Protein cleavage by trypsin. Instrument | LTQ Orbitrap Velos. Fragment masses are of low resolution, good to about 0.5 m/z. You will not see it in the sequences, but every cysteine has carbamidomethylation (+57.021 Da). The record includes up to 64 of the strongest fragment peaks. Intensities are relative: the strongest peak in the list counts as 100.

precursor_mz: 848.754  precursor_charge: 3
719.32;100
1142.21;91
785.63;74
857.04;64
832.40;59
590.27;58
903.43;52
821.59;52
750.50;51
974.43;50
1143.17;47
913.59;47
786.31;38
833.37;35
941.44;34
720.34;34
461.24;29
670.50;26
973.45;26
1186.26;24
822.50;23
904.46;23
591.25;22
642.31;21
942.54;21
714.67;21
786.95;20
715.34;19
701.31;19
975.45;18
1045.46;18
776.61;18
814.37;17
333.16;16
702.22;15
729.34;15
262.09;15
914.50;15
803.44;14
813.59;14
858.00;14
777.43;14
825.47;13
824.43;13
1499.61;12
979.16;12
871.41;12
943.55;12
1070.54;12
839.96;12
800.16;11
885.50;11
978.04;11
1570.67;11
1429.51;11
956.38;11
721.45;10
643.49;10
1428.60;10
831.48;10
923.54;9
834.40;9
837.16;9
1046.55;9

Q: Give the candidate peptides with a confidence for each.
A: VTQQNASLVEESAAAAAALEEQASR
Probability: 99%

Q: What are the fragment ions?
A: 719.32 is y_6; 1142.21 is b_23 2+; 785.63 is b_16 2+; 857.04 is b_18 2+; 832.40 is y_7; 590.27 is y_5; 903.43 is y_8; 821.59 is b_17 2+; 750.50 is b_15 2+; 974.43 is y_9; 913.59 is b_19 2+; 833.37 is y_7 isotope; 941.44 is b_9; 720.34 is y_6 isotope; 461.24 is y_4; 670.50 is b_13-H2O 2+; 904.46 is y_8 isotope; 591.25 is y_5 isotope; 642.31 is b_6; 942.54 is b_9 isotope; 715.34 is b_14 2+; 701.31 is y_6-H2O or a_7; 975.45 is y_9 isotope; 1045.46 is y_10; 814.37 is y_7-H2O; 333.16 is y_3; 729.34 is b_7; 262.09 is y_2; 825.47 is b_8-NH3; 824.43 is b_8-H2O; 1499.61 is b_15; 1070.54 is b_10; 885.50 is y_8-H2O; 978.04 is b_20 2+; 1570.67 is b_16; 1429.51 is b_14 isotope; 956.38 is y_9-H2O; 643.49 is b_6 isotope; 1428.60 is b_14; 923.54 is b_9-H2O; 1046.55 is y_10 isotope